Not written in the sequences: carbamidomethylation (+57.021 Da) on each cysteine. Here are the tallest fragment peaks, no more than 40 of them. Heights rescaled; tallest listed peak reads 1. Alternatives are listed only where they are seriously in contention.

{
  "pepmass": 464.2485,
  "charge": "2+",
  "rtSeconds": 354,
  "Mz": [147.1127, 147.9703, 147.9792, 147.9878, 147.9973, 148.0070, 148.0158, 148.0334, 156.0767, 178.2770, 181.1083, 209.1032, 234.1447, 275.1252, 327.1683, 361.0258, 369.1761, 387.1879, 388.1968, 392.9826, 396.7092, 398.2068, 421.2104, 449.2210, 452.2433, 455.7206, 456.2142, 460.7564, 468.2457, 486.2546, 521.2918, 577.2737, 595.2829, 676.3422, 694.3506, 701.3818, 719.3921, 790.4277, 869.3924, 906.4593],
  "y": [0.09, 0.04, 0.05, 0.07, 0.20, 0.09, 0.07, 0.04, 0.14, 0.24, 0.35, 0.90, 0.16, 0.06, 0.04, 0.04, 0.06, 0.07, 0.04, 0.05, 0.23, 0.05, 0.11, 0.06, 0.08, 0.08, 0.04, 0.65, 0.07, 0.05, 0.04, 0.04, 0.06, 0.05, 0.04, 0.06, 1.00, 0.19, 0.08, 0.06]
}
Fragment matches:
| m/z | ion |
|---|---|
| 147.1127 | y1 |
| 234.1447 | y2 |
| 521.2918 | y5 |
| 719.3921 | y7 |
| 790.4277 | y8 |
| 209.1032 | b2 |
| 595.2829 | b6 |
| 694.3506 | b7 |
| 701.3818 | y7-H2O |
| 577.2737 | b6-H2O |
| 676.3422 | b7-H2O |
| 181.1083 | a2 |
| 387.1879 | int. PTST |
| 486.2546 | int. PTSTV |
Best hit: HAPTSTVSK (confidence 99%)
Error: +0.3 ppm | Matched intensity: 53% | Neutral mass: 926.482 Da | Order not fixed by the main ion series: P3-T4, S5-T6

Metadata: Organisms in this study: Homo sapiens and Mus musculus. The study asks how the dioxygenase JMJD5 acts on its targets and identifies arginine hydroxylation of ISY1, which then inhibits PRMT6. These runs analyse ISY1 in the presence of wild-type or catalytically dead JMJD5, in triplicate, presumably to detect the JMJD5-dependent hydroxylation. Sample conditions: genotype: JMJD5 catalytically dead mutant. The digesting enzyme was trypsin. Instrument: Orbitrap Fusion Lumos (fragmentation by HCD).